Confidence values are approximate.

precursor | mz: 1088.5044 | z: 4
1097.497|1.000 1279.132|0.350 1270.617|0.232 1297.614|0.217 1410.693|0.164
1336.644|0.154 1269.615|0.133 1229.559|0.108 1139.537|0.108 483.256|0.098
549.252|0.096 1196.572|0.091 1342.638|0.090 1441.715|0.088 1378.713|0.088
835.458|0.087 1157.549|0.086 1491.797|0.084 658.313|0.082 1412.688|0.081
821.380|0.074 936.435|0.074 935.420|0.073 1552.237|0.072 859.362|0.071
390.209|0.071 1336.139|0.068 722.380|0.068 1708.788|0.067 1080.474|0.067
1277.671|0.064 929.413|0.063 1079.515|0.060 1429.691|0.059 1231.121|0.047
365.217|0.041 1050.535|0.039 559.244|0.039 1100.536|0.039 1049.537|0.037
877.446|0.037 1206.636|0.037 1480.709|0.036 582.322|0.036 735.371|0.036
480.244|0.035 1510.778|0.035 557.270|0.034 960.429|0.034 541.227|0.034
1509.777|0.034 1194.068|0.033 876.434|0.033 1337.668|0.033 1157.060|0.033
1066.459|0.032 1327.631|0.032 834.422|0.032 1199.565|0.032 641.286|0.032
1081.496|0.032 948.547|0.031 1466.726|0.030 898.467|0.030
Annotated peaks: 365.217 (y3 +FAK); 480.244 (y4 +D); 722.380 (y6 +NK); 835.458 (y7 +L); 948.547 (y8 +L); 1206.636 (y10 +EE); 1277.671 (y11 +A); 1378.713 (y12 +T); 1491.797 (y13 +L); 1157.060 (y20(2+)); 1279.132 (y22(2+) +PF); 1336.644 (y23(2+) +N(deam)); 1429.691 (y24(2+) +W); 1552.237 (y27(2+) +GST); 1708.788 (y30(2+) +PSE); 1139.537 (y30(3+)); 559.244 (b5); 658.313 (b6 +V); 821.380 (b7 +Y); 935.420 (b8 +N); 1270.617 (y22-NH3(2+)); 1327.631 (y23-H2O(2+)); 541.227 (b5-H2O); 641.286 (b6-NH3)
Best hit: TSQQNVYNPSEGSTWN(deam)PFDDDNFSKLTAEELLNKDFAK, probability 0.85
Mods: deamidation on N16
Molecular formula: C191H280N48O69
Calculated monoisotopic mass: 4349.9877 Da
Backbone bonds with an ion: 18 of 37
Neutral mass: 4349.988 Da
Order taken from the database: T1-N5, P9-E11, G12-T14, P17-F18, D19-K25, N33-K34, F36-K38

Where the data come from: The sample derives from Homo sapiens. Conditions of this sample: clinical group: rheumatoid arthritis; material: CD14+ monocytes; method: LC-MS/MS Q Exactive. Enzyme: trypsin. Dissociation method: HCD.